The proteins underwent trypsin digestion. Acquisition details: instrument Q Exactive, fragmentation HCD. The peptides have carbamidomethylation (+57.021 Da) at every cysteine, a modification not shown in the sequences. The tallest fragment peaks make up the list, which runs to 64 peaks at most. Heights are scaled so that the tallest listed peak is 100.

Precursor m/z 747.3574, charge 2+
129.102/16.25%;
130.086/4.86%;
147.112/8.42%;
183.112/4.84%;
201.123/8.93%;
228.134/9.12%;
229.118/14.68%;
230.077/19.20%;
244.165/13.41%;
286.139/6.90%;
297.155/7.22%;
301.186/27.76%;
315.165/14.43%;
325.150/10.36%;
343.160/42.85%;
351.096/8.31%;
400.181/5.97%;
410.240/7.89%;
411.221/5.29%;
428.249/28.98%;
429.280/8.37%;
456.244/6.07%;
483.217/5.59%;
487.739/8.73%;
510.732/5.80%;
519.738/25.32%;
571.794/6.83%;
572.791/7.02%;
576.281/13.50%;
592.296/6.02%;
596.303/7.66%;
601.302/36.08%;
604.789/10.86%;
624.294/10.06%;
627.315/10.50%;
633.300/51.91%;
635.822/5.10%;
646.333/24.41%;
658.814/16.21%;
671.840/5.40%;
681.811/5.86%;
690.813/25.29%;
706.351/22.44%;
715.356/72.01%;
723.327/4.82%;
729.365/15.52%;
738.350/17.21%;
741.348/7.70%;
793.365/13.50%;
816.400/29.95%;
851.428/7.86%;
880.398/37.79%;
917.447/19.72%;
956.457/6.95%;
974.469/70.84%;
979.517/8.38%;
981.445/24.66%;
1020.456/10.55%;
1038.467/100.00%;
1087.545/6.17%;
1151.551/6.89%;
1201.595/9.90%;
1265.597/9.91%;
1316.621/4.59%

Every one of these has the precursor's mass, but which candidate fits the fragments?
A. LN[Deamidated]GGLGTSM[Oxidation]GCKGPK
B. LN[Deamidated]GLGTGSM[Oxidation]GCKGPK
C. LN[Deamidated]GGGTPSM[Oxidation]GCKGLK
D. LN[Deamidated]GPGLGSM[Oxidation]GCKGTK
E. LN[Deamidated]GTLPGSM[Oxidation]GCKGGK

A. Compare the matched b and y ions: 20 for A, 16 for B, 11 for C, 7 for D and 7 for E.

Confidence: 99%
Assignments: y1-H2O at 129.10, y1-NH3 at 130.09, y1 at 147.11, a2 at 201.12, int GGL at 228.13, b2 at 229.12, int N[Deamidated]GG at 230.08, y2 at 244.17, b3 at 286.14, y3 at 301.19, a4 at 315.17, b4-H2O at 325.15, b4 at 343.16, a5 at 428.25, y4 at 429.28, b5 at 456.24, y10-CH4SO 2+ at 487.74, y10-H2O 2+ at 510.73, y10 2+ at 519.74, y12-CH4SO 2+ at 572.79, y11 2+ at 576.28, b7-H2O at 596.30, y13-CH4SO 2+ at 601.30, y12 2+ at 604.79, y13-H2O 2+ at 624.29, y13 2+ at 633.30, y6 at 646.33, y14-CH4SO 2+ at 658.81, y14-H2O 2+ at 681.81, y14 2+ at 690.81, p-CH4SO 2+ at 715.36, y7-CH4SO at 729.37, p-H2O 2+ at 738.35, y7 at 793.37, y8-CH4SO at 816.40, y8 at 880.40, y9-CH4SO at 917.45, y10-CH4SO at 974.47, y9 at 981.45, y10-H2O at 1020.46, y10 at 1038.47, y11 at 1151.55, y13-CH4SO at 1201.60, y13 at 1265.60, y14-CH4SO at 1316.62